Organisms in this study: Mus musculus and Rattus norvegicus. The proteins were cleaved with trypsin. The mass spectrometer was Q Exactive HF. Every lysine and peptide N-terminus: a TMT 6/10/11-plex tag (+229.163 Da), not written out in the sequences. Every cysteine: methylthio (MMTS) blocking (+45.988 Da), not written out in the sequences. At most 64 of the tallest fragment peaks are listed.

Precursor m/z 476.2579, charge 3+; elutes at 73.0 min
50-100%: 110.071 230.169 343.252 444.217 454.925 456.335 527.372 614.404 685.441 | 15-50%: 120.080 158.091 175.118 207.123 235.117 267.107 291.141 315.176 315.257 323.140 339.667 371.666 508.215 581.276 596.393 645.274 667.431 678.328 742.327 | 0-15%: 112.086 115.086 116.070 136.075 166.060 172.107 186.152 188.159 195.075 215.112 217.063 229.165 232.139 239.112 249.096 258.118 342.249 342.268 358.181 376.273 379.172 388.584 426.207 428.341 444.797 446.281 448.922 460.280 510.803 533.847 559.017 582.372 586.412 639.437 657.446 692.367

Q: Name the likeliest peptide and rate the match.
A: {"ILASAPHEM(+15.99)GR": "99%"}

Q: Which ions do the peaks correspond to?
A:
- immonium H, 110.07
- immonium R-NH3, 112.09
- y1-NH3, 158.09
- y1, 175.12
- internal PH-CO, 207.12
- y2-NH3, 215.11
- cleaved tag, 230.17
- y2, 232.14
- internal PH, 235.12
- internal HE-CO, 239.11
- internal HE-H2O, 249.10
- internal HE, 267.11
- y5-CH4SO++, 291.14
- y3-CH4SO, 315.18
- a1, 315.26
- y5++, 323.14
- y6-CH4SO++, 339.67
- b1, 343.25
- y6++, 371.67
- y3, 379.17
- a2, 428.34
- y4-CH4SO, 444.22
- prec-CH4SO+++, 454.93
- b2, 456.34
- b7++, 460.28
- y4, 508.22
- b3, 527.37
- y5-CH4SO, 581.28
- a4, 586.41
- b4-H2O, 596.39
- b4, 614.40
- y5, 645.27
- a5, 657.45
- b5-H2O, 667.43
- y6-CH4SO, 678.33
- b5, 685.44
- y6, 742.33

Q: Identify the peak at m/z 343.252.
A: m/z: 343.252 | Ion: b1 | Description: the first residue (I), charge 1+